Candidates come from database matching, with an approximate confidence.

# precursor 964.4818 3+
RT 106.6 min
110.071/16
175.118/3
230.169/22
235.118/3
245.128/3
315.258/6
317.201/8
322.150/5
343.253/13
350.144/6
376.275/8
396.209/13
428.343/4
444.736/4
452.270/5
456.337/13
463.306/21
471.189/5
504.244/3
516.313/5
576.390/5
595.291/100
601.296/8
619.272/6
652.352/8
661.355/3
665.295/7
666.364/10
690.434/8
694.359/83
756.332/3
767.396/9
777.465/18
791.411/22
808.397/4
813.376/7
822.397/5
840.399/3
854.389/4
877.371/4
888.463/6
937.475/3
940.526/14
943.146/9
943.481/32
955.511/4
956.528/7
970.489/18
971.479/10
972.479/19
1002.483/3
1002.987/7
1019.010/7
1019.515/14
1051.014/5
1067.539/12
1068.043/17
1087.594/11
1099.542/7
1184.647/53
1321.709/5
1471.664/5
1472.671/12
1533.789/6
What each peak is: y1 +K(tmt) = 376.275, y2 +S = 463.306, y3 +I = 576.390, y4 +N = 690.434, y5 +S = 777.465, y6 +Y = 940.526, y7 +F = 1087.594, y8 +P = 1184.647, y9 +H = 1321.709, y9++ = 661.355, y11 +PD = 1533.789, y11++ = 767.396, y15++ = 1002.483, y16++ +P = 1051.014, y17++ +P = 1099.542, b1 +(tmt)-S = 317.201, b3 +YD = 595.291, b4 +V = 694.359, b5 +P = 791.411, b6 +P = 888.463, b13++ = 854.389, y9-H2O++ = 652.352, y15-CH4SO++ = 970.489, y16-CH4SO++ = 1019.010, y17-CH4SO++ = 1067.539, a2 = 452.270, a4 = 666.364, prec-CH4SO+++ = 943.146, int. HP = 235.118, int. PF = 245.128, int. PDH = 350.144, int. PPM(ox)E = 471.189, int. PPPPM(ox)E = 665.295, imm H = 110.071, cleaved tag = 230.169, y15++ 13C = 1002.987, y16-CH4SO++ 13C = 1019.515, y17-CH4SO++ 13C = 1068.043
Proposed sequence: (tmt)-SYDVPPPPM(ox)EPDHPFYSNISK(tmt) (prob. 0.99)
Chemical formula: C127[13C]8H197N27[15N]2O39S
Calculated monoisotopic mass: 2890.4253 Da
Precursor error: -0.6 ppm
Intensity explained: 74%
Backbone bonds with an ion: 15 of 20
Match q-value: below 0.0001
Source protein: Phosphoglycerate mutase (PGAM1, A0ABI7Y6N8)
Taxon: Felis catus
Precursor neutral mass: 2890.424 Da
Order not shown by the fragments: Y2-D3, P7-E10, P11-D12

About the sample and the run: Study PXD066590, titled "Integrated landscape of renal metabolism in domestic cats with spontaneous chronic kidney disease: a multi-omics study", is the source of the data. The analysed material came from Felis catus. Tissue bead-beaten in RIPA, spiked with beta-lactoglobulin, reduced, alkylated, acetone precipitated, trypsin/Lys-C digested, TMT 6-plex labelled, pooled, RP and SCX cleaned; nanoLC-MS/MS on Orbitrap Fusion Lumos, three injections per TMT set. Sample details: material: kidney cortex. Proteolysis was carried out with trypsin. Acquisition was done on Orbitrap Fusion Lumos.